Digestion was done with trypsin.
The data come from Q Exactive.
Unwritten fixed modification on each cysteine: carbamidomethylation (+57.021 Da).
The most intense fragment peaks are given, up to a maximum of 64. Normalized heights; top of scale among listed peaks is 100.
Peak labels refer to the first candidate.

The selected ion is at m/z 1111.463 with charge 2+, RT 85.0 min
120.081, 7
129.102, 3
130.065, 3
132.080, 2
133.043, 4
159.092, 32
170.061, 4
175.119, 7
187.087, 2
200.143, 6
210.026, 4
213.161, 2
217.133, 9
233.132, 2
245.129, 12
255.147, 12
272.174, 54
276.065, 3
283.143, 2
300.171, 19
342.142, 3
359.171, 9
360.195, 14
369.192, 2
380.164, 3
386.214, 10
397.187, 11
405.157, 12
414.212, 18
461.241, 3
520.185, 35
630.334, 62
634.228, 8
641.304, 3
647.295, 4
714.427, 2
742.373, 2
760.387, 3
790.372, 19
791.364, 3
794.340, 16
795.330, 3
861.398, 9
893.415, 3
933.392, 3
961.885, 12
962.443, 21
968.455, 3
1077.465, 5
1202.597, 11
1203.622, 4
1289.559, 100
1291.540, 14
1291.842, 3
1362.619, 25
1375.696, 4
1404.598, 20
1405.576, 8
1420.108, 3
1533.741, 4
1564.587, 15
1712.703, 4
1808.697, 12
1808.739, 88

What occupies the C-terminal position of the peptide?
That is arginine (R).

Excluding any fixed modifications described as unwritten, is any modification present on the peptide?
No, there is none to report.

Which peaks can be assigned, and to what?
- y1, 175.119
- y2, 272.174
- y3, 386.214
- y5, 630.334
- y6, 790.372
- y7, 861.398
- y8, 962.443
- y9, 1077.465
- y11, 1289.559
- y12, 1404.598
- y13, 1564.587
- y15, 1808.739
- y16++, 961.885
- b2, 300.171
- b3, 414.212
- b7, 933.392
- y2-NH3, 255.147
- y3-NH3, 369.192
- b3-NH3, 397.187
- b5-NH3, 641.304
- int PF-CO, 217.133
- int PF, 245.129
- int CD, 276.065
- int NPF, 359.171
- int PFC, 405.157
- int PFCD, 520.185
- Imm-F, 120.081
- Imm-C(cam), 133.043
- Imm-W, 159.092

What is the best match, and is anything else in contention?
WLNPFCDPDDTACPFNPR, 0.90

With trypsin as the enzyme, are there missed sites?
There are none.

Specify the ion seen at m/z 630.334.
For m/z 630.334, the assignment is y5: the last 5 residues (PFNPR), charge 1+.